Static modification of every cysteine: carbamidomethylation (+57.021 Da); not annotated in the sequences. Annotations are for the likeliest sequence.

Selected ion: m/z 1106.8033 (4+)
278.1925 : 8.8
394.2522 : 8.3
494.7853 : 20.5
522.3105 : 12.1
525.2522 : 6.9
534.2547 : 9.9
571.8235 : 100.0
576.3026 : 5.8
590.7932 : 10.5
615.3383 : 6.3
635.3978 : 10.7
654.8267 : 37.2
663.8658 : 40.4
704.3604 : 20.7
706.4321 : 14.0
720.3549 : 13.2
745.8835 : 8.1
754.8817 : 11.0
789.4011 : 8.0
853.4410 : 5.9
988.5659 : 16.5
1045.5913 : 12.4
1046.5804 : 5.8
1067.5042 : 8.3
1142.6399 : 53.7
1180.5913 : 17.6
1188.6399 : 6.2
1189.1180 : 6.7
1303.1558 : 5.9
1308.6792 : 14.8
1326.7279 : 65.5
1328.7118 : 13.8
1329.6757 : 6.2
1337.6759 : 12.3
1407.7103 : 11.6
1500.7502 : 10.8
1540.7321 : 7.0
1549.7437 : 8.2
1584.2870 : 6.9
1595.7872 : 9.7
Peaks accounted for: [(394.2522, "y3"), (494.7853, "y9^2+"), (522.3105, "y4"), (525.2522, "b9-H2O^2+"), (534.2547, "b9^2+"), (571.8235, "y11^2+"), (576.3026, "b4"), (590.7932, "b10^2+"), (615.3383, "y12^2+"), (635.3978, "y5"), (654.8267, "b11^2+"), (663.8658, "y13^2+"), (704.3604, "b12^2+"), (706.4321, "y6"), (720.3549, "b6"), (745.8835, "b13-H2O^2+"), (754.8817, "b13^2+"), (789.4011, "b14-H2O^2+"), (988.5659, "y9"), (1045.5913, "y10"), (1067.5042, "b9"), (1142.6399, "y11"), (1180.5913, "b10"), (1303.1558, "b23^2+"), (1326.7279, "y13"), (1337.6759, "b24-H3PO4^2+"), (1407.7103, "b12"), (1500.7502, "b27-H3PO4^2+"), (1540.7321, "b27-H2O^2+"), (1549.7437, "b27^2+"), (1595.7872, "b14")]
Best match: R[+6.0201]FEHGSPSYIQVTSPLSQQVQTQS[+79.9663]PTQPSPGPGQALQNVR[+6.0201]
Conf.: 0.60
Alternatives: R[+6.0201]FEHGSPSYIQVTS[+79.9663]PLSQQVQTQSPTQPSPGPGQALQNVR[+6.0201] - 0.15; R[+6.0201]FEHGSPSYIQVTSPLS[+79.9663]QQVQTQSPTQPSPGPGQALQNVR[+6.0201] - 0.05
Too few site-determining ions to place the modification firmly.

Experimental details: The sample under study is from Homo sapiens. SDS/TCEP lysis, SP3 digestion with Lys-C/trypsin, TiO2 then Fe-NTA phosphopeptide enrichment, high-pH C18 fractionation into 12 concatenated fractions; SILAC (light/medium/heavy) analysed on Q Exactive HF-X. Conditions of this sample: strain: Jurkat (CD22BBz CAR clone) co-incubated with NALM6; material: cells; time: 15 min co-incubation; extract: phosphopeptides (TiO2 and Fe-NTA enrichment); fraction: high pH fraction 11. Digested with trypsin. Instrument and fragmentation method: Q Exactive HF-X, HCD.